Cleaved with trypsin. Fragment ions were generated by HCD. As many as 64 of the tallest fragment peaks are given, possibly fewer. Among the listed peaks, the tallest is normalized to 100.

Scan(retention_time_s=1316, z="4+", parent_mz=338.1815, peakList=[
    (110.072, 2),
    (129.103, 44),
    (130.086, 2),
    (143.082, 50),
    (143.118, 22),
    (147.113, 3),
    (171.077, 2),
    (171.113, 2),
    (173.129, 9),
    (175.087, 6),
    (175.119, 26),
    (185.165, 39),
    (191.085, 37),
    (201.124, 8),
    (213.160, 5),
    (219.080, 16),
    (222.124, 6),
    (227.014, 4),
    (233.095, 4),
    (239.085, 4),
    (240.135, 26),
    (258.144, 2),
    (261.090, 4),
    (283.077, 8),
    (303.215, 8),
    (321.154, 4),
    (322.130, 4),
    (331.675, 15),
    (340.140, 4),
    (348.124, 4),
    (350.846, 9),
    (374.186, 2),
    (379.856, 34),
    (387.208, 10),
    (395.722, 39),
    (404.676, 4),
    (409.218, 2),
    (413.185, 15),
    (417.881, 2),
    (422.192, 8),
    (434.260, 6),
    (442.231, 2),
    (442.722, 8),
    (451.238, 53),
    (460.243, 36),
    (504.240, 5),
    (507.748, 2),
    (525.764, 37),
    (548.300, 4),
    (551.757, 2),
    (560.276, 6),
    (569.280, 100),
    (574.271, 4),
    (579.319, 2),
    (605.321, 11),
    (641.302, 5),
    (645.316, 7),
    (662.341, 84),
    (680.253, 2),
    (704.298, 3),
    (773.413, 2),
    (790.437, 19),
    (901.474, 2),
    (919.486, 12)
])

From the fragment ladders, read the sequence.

The precursor is at m/z 338.1815, its charge is 4+, and its neutral mass is 1348.697 Da.

y ions in order from the C-terminus, measured from water plus a proton (19.018):
y1 175.119: +156.101 = R
y2 303.215: +128.096 = K
y3 434.260: +131.045 = M
y4 548.300: +114.040 = N
y5 605.321: +57.021 = G
y6 662.341: +57.020 = G
y7 790.437: +128.096 = K
y8 919.486: +129.049 = E
Mass difference, last y ion to MH+: 430.22 = a gap, not read here

The b ions, taken from the N-terminus, build up from a proton (1.007):
b2 213.160: +212.153 = a gap that fits L/I + V (order open)
b 560.276: +347.116 = a gap, not read here

The complement of y 919.486 lies 218.07 from b 213.160: a gap that fits A + M(+15.99), or M + S (order open)

From these steps alone: [gap 212.153][gap 218.07]EKGGNMKR.

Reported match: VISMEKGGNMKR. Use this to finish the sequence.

- VI: calculated 212.152, observed 212.153
- SM: calculated 218.073, observed 218.07
Total: 1348.696 Da calculated, 1348.697 Da from the precursor.

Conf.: very high
Peak labels:
y1+: 175.119
y2+: 303.215
y3+: 434.260
y4+: 548.300
y5+: 605.321
y6+: 662.341
y6++: 331.675
y7+: 790.437
y7++: 395.722
y8+: 919.486
y8++: 460.243
y9++: 525.764
y9+++: 350.846
y10++: 569.280
y10+++: 379.856
b2+: 213.160
b5+: 560.276
y6-NH3+: 645.316
y7-NH3+: 773.413
y7-NH3++: 387.208
y8-H2O+: 901.474
y8-H2O++: 451.238
a2+: 185.165
int IS-CO: 173.129
int SM-CO: 191.085
int IS: 201.124
int SM: 219.080
int ME-CO: 233.095
int EK-H2O: 240.135
int EK: 258.144
int ME: 261.090
int SME: 348.124
int NMK: 374.186